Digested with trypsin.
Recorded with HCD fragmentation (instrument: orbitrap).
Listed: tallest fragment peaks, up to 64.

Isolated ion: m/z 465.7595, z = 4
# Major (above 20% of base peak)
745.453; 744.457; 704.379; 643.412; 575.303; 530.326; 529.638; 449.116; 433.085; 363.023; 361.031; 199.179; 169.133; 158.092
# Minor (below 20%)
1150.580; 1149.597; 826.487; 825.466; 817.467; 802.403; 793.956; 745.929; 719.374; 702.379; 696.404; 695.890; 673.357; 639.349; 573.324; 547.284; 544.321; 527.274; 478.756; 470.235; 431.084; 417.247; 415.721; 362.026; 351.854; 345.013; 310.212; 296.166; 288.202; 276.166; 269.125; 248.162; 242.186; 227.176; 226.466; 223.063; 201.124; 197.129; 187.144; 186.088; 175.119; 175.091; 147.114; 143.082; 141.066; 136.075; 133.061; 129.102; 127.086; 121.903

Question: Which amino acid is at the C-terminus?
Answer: Arginine, symbol R.

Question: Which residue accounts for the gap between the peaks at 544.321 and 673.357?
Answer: Difference 129.036, in line with glutamate (E) (residue mass 129.043).

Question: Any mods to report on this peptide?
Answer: No.

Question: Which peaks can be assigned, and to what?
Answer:
y1: 175.119
y5: 544.321
y6: 673.357
y7: 802.403
y10: 1149.597
y10 2+: 575.303
y11 2+: 639.349
y12 2+: 695.890
y14 2+: 793.956
y14 3+: 529.638
y15 3+: 573.324
b2: 143.082
b5: 470.235
y1-NH3: 158.092
internal PVL: 310.212

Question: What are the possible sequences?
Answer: {"AAMPVLKPLHEEAGLQR": "99%"}